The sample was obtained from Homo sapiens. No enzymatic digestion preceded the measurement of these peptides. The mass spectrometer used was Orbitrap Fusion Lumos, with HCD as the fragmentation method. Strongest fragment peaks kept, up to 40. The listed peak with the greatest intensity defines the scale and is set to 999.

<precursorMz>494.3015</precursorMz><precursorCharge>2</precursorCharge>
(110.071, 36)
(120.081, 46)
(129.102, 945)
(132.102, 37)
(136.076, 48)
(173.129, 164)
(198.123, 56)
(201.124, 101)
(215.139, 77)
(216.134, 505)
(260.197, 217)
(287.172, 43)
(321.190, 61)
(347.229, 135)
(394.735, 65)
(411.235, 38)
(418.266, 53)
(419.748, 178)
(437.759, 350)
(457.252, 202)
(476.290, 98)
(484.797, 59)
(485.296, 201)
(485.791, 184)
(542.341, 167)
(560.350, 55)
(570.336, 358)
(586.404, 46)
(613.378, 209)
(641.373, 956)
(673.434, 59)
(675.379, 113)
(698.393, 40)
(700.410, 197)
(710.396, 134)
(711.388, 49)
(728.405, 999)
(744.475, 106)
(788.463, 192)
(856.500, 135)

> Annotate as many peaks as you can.
132.102 y(1) | 198.123 internal SK-H2O | 201.124 y(4)-NH3^2+ | 216.134 internal SK | 260.197 y(2) | 287.172 internal ASK | 321.190 b(6)^2+ | 347.229 y(3) | 418.266 y(4) | 419.748 b(8)-H2O^2+ | 457.252 b(4) | 485.296 precursor-H2O^2+ | 485.791 precursor-NH3^2+ | 542.341 a(5) | 570.336 b(5) | 613.378 a(6) | 641.373 b(6) | 700.410 a(7) | 710.396 b(7)-H2O | 728.405 b(7) | 856.500 b(8)

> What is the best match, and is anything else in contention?
RSVNIASKL
Posterior probability: 99%
Next best: none

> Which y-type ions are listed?
y1, y2, y3 and y4.